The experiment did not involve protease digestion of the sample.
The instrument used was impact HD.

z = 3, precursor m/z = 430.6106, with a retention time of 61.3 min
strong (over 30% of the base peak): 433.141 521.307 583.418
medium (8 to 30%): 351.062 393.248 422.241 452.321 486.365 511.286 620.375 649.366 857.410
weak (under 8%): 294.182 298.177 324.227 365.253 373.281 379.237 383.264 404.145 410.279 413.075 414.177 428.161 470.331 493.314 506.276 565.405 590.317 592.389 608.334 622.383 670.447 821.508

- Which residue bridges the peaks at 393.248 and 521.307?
  Gap 128.059: glutamine (Q), residue mass 128.059.

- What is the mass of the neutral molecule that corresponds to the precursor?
  Multiplying (m/z − 1.00728) by 3 gives a neutral mass of 1288.810 Da.

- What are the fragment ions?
    373.281 y3 +IKL
  486.365 y4 +L
  583.418 y5 +P
  670.447 y6 +S
  294.182 b3 +VPP
  393.248 b4 +V
  521.307 b5 +Q
  620.375 b6 +V
  365.253 a4
  493.314 a5
  298.177 int(SPL)
  324.227 int(PLI)
  422.241 int(PPVQ)
  452.321 int(PLIK)
  511.286 int(PVQVS)

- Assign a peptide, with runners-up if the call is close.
    VPPVQVSPLIKL [99%]

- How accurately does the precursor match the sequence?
  The expected m/z is 430.6112, making the error -1.5 ppm.